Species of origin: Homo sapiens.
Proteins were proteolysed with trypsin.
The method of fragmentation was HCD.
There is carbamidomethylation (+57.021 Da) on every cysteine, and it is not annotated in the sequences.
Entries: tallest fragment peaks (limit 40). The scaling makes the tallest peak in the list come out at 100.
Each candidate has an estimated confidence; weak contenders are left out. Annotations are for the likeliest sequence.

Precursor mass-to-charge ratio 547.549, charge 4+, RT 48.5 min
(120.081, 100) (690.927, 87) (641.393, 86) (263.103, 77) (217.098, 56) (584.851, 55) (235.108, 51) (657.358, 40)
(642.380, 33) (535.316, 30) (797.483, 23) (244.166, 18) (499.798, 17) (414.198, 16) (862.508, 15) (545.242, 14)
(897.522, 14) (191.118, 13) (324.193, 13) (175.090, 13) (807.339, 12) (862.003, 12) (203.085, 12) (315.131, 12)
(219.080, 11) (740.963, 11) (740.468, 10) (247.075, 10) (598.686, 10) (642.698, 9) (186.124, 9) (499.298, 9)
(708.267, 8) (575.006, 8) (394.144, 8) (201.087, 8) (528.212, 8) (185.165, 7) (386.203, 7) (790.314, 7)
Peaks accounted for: 120.081 = F immonium | 690.927 = y13^2 | 641.393 = y12^2 | 263.103 = b2 | 584.851 = y11^2 | 235.108 = a2 | 535.316 = y10^2 | 797.483 = y15^2 | 499.798 = y9^2 | 414.198 = AENV internal | 862.508 = y16^2 iso1 | 897.522 = y17^2 | 175.090 = MA-CO internal | 807.339 = b7 | 862.003 = y16^2 | 203.085 = MA internal | 315.131 = AEN internal | 219.080 = DM-CO internal | 740.963 = y14^2 iso1 | 740.468 = y14^2 | 247.075 = DM internal | 598.686 = y17^3 | 499.298 = y5 | 708.267 = b6 | 575.006 = y16^3 | 394.144 = b3 | 201.087 = AE internal | 386.203 = VASQ internal | 790.314 = b7-NH3
Top hit: FDMAENVVIVASQKRPLGGR
Estimated confidence: high
Could also be: n/a
Mods: none
Molecular formula: C95H159N29O28S
Monoisotopic mass: 2186.1630 Da
Cleavages seen: 11 of 19
Species: Homo sapiens
Order not fixed by the main ion series: F1-D2, S12-R15, P16-R20